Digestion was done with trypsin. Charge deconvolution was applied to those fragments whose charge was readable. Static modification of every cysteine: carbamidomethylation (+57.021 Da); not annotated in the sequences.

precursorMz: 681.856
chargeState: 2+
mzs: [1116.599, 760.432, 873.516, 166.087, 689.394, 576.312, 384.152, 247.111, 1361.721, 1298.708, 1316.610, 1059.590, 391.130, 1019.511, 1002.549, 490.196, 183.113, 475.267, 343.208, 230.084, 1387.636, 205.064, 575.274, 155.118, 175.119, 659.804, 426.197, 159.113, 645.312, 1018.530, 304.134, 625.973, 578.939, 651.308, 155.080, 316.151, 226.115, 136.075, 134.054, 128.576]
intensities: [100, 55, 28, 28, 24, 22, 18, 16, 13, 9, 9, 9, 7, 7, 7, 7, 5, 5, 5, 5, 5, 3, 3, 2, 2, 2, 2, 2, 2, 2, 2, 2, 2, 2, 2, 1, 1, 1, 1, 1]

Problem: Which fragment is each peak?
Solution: 175.119 y1; 475.267 y5; 576.312 y6; 689.394 y7; 760.432 y8; 873.516 y9; 1002.549 y10; 1059.590 y11; 1116.599 y12; 247.111 b2; 304.134 b3; 490.196 b5; 183.113 b2-CH4SO; 426.197 b5-CH4SO; 205.064 int(M(ox)G); 391.130 int(M(ox)GGE)

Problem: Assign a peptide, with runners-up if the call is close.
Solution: VM(ox)GGEIAITSAAAR
Confidence in the match: high

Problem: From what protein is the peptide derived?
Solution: Mitochondrial import receptor subunit TOM40 homolog 1 (LOC118280699, A0A2H1WBQ1, Spodoptera frugiperda), residues 194 to 207; it is shared, with other genes numbering 1.

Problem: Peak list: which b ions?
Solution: b2, b3 and b5.

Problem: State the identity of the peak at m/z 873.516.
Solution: The identity of the m/z 873.516 peak is y9: the last 9 residues (IAITSAAAR), charge 1+.